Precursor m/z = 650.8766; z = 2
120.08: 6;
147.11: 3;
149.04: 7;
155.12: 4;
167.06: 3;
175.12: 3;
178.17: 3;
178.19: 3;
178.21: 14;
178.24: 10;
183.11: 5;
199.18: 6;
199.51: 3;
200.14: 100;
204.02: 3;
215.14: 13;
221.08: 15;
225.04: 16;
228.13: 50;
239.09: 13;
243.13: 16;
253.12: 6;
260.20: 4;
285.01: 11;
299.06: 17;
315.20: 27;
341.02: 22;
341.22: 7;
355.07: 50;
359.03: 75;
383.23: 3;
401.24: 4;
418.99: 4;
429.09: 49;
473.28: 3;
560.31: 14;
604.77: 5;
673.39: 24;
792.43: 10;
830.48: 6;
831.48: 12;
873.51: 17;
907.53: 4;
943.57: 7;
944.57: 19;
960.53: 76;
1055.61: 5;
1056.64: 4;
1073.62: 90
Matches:
* NIISSILSGTPAK	very strong
Chemical formula: C57H101N15O19; Precursor mass error: -0.9 ppm; Bond coverage: 7 of 12; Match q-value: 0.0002; Neutral mass: 1299.739 Da
Fragment assignments: a2 = 200.14 | y11 = 1073.62 | y10 = 960.53 | b2 = 228.13 | y3 = 315.20 | y7 = 673.39 | y9 = 873.51 | y6 = 560.31 | b3 = 341.22 | y11-18 = 1055.61 | internal IISS = 401.24 | y1 = 147.11

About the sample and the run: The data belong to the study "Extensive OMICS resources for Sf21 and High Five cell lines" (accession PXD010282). The study's record names Spodoptera frugiperda and Trichoplusia ni. Sample details: strain: High Five; material: cells; extract: tryptic peptides, high pH reversed-phase prefractionated; method: MaxQuant Andromeda peak list, HCD FTMS. The digesting enzyme was trypsin. Fragments with a clear isotope pattern were recalculated as singly charged ions.